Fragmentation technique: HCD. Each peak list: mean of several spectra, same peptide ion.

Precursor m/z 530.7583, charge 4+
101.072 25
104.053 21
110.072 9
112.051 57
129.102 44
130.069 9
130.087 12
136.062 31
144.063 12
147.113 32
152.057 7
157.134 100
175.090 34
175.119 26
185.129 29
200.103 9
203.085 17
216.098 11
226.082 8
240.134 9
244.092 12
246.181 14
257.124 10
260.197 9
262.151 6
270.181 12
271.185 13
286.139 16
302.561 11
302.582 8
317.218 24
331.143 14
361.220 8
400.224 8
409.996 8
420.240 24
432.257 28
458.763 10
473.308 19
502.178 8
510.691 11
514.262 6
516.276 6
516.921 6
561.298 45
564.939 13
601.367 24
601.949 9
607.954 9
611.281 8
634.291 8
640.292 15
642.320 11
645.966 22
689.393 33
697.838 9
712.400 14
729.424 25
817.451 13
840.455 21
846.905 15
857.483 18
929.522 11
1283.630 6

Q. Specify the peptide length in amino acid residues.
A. 19 residues.

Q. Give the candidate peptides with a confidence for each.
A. {"ALNEGSHQHDDVQKEAVSR": "very high"}

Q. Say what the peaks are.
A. 101.07: immonium Q, 110.07: immonium H, 157.13: a2, 175.12: y1, 185.13: b2, 262.15: y2, 361.22: y3, 400.22: y7-H2O 2+, 432.26: y4, 458.76: y8 2+, 516.28: y9 2+, 516.92: y13 3+, 561.30: y5, 564.94: y15 3+, 607.95: y16 3+, 642.32: y11 2+, 645.97: y17 3+, 689.39: y6, 697.84: y12-NH3 2+, 817.45: y7, 846.91: y15 2+, 1283.63: y11

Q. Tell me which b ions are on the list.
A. b2.